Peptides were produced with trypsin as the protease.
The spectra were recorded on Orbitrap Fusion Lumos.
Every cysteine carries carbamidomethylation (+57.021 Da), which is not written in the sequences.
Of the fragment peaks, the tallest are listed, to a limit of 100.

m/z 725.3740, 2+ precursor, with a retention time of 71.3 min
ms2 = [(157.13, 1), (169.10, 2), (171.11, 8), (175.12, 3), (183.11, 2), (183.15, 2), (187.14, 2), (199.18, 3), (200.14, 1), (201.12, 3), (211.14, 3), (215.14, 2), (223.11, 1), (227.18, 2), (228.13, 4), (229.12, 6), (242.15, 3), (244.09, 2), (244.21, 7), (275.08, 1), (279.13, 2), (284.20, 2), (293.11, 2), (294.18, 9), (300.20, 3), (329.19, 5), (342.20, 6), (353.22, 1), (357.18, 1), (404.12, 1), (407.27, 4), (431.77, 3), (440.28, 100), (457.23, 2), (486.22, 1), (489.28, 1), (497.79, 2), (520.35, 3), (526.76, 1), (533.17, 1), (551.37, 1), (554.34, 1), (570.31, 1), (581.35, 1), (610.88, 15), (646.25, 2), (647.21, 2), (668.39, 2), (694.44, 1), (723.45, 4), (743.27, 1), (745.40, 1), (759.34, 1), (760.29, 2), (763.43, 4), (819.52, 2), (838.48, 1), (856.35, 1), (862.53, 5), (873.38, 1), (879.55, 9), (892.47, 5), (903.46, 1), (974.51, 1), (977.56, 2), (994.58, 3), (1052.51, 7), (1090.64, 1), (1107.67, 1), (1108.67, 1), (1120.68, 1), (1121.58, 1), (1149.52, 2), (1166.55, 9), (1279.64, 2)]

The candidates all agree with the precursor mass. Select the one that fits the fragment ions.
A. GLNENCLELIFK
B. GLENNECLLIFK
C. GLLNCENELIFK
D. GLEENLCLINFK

Select C (GLLNCENELIFK).

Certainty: 0.99
Fragment ions: {"294.18": "y2", "407.27": "y3", "520.35": "y4", "763.43": "y6", "892.47": "y7", "1052.51": "y8", "526.76": "y8++", "1166.55": "y9", "1279.64": "y10", "171.11": "b2", "284.20": "b3", "1149.52": "y9-NH3"}